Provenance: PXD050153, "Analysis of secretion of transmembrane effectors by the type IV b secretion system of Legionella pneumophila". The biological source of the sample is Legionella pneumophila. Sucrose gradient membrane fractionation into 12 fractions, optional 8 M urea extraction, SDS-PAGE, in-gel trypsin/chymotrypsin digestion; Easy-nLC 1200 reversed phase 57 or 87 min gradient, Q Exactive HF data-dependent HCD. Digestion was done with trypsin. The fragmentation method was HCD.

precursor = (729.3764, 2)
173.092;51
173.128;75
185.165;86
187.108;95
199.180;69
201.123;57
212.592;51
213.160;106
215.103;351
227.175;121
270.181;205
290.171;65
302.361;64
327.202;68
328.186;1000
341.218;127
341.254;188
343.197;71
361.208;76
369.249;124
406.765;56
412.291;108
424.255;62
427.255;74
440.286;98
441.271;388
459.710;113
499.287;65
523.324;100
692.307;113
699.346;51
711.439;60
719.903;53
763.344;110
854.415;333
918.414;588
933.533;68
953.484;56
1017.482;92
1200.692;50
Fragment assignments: 185.165 (internal VI-CO); 187.108 (a_2); 199.180 (internal II-CO); 213.160 (internal VI); 215.103 (b_2); 227.175 (internal II); 328.186 (b_3); 441.271 (b_4); 459.710 (y_9²⁺); 854.415 (y_9-CH4SO); 918.414 (y_9); 953.484 (y_10-CH4SO); 1017.482 (y_10)
Top candidate: DVIIVPGYGM[+15.9949]AVAH - 0.65
Precursor neutral mass: 1456.738 Da